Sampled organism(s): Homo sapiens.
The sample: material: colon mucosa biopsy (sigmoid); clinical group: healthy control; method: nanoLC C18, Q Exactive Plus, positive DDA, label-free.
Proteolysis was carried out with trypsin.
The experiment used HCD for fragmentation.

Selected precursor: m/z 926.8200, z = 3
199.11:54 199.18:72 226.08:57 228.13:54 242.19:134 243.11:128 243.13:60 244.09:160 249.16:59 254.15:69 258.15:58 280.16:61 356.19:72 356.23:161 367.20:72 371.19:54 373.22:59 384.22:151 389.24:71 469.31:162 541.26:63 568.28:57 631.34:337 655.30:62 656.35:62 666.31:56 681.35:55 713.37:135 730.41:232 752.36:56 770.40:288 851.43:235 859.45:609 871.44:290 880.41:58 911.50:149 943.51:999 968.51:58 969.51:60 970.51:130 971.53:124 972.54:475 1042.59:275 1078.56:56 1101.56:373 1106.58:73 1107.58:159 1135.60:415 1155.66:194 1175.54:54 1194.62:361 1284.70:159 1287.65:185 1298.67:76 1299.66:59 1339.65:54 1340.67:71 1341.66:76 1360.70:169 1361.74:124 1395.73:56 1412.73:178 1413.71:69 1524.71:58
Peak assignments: y3 (389.24) | y5 (631.34) | y6 (730.41) | y7 (859.45) | y8 (972.54) | y9 (1135.60) | y10 (1298.67) | y11 (1412.73) | b2 (242.19) | b3 (356.23) | b4 (469.31) | y2-H2O (258.15) | y12-NH3 (1524.71) | b10-NH3 (1106.58) | internal NQL (356.19) | internal QLE (371.19) | internal PTVNE (541.26) | internal PTVNEN (655.30) | b10-NH3 isotope (1107.58)
Call: LKNIPTVNENLENYYLEVNQLEK with an M+1 precursor (very likely, 85%)
Modifications: none; Elemental formula: C124H197N31O41; Calculated monoisotopic mass: 2776.4283 Da; Protein: Lumican (LUM, P51884); Precursor neutral mass: 2777.438 Da (M+1 peak); Order not shown by the fragments: L1-K2, P5-E12, N19-Q20, L21-K23